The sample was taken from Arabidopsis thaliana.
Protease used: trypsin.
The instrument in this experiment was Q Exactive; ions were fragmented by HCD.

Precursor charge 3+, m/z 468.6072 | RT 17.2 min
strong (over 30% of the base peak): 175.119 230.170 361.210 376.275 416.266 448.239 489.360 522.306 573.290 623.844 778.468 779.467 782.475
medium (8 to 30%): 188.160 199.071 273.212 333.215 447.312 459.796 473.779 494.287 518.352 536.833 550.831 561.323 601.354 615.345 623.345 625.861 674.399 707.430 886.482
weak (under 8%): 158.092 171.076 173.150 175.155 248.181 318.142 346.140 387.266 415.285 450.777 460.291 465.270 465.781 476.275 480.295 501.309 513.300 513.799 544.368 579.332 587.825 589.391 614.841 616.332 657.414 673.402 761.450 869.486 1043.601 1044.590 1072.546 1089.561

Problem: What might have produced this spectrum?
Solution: (+229.16)-MPN(+0.98)GK(+229.16)LER - 0.99

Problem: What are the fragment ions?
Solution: 416.27 (y5^2), 230.17 (intact tag), 573.29 (b3), 522.31 (y7^2), 175.12 (y1), 361.21 (b1), 494.29 (b5^2), 333.22 (a1), 473.78 (y6^2), 550.83 (b6^2), 657.41 (int GK(+229.16)LE), 465.27 (y6-17^2), 869.49 (int PN(+0.98)GK(+229.16)LE), 1043.60 (y7), 513.80 (y7-18^2 M+1), 158.09 (y1-17), 513.30 (y7-18^2)

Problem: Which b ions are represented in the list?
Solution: b1, b3, b5 and b6.

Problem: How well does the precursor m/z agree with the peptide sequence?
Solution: The expected m/z is 468.6075, making the error -0.7 ppm.

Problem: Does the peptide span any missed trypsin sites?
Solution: Cleavage did not occur after K5; the total is 1.